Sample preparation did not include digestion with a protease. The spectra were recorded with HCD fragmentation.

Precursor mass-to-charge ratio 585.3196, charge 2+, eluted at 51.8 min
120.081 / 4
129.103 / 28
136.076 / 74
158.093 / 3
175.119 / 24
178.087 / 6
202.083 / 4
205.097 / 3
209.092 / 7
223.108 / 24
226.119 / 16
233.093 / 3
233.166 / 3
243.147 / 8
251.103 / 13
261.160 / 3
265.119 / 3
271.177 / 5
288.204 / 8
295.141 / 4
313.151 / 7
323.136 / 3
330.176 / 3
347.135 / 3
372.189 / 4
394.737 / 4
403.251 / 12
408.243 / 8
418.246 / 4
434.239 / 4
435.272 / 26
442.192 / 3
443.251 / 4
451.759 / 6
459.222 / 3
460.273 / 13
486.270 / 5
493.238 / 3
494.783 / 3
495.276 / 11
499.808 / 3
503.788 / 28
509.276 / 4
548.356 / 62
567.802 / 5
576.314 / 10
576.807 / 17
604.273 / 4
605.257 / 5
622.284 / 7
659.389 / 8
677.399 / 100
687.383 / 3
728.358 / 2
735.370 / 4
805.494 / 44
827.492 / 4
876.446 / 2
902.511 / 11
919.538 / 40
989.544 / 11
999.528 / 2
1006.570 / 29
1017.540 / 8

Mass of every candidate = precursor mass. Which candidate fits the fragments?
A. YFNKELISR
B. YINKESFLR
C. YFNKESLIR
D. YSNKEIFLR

D

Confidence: 0.99
Peaks accounted for:
120.08: immonium F
136.08: immonium Y
158.09: y1-NH3
175.12: y1
202.08: internal SN
223.11: a2
233.09: b2-H2O
233.17: internal IF-CO
243.15: internal NK
251.10: b2
261.16: internal IF
271.18: y2-NH3
288.20: y2
330.18: internal SNK
347.14: b3-H2O
372.19: internal NKE
394.74: y6-NH3++
403.25: y6++
418.25: y3-NH3
435.27: y3
451.76: y7-NH3++
459.22: internal SNKE
460.27: y7++
493.24: b4
494.78: y8-H2O++
495.28: y8-NH3++
503.79: y8++
548.36: y4
576.31: parent-H2O++
576.81: parent-NH3++
604.27: b5-H2O
605.26: b5-NH3
622.28: b5
659.39: y5-H2O
677.40: y5
735.37: b6
805.49: y6
902.51: y7-NH3
919.54: y7
989.54: y8-NH3
1006.57: y8